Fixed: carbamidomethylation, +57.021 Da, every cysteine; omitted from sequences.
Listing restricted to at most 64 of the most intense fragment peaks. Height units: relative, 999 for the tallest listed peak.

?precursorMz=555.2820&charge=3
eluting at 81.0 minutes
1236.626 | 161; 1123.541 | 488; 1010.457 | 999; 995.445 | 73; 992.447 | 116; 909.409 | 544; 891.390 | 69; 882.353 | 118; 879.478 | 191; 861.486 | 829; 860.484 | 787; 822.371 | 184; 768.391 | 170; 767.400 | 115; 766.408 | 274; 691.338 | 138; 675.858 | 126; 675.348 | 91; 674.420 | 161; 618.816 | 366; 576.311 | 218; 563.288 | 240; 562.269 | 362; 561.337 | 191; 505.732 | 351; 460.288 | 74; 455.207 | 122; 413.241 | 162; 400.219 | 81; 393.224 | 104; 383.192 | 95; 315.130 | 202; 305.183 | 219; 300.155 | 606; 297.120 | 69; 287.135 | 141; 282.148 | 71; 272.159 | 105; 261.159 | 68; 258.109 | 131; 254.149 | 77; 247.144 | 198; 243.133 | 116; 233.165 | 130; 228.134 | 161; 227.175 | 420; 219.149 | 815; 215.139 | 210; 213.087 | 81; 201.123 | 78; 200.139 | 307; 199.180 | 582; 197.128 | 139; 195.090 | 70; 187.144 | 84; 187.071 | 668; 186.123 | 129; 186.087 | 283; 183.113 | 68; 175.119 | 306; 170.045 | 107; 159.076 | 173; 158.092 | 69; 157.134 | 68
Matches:
1. GAGEILLTSMDRDGTK, probability 99%
Modified residues: none | Theoretical neutral mass: 1662.8247 Da | Precursor error: -0.3 ppm | Share of listed intensity explained: 41% | Cleavages seen: 11 of 15 | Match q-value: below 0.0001 | Protein's organism: Ruegeria pomeroyi | Order not shown by the fragments: G1-A2, R12-D13, G14-K16
Assigned peaks:
ion	m/z
y9	1010.46
GEI internal	300.16
y8	909.41
y10	1123.54
y11(2+)	618.82
y10(2+)	562.27
y9(2+)	505.73
b3	186.09
y3	305.18
y5	576.31
b4	315.13
y7	822.37
y14(2+)	768.39
GEIL internal	413.24
y11	1236.63
a4	287.14
y6	691.34
AGE internal	258.11
y8(2+)	455.21
y9-H2O	992.45
a3	158.09
b4-H2O	297.12
y8-H2O	891.39

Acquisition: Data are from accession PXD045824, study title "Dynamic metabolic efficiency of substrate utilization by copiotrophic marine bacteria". Organisms in this study: Alteromonas macleodii and Ruegeria pomeroyi DSS-3. Sample details: strain: DSS-3; material: cells; medium: glucose + acetate. enzyme=trypsin. The data come from Orbitrap Fusion.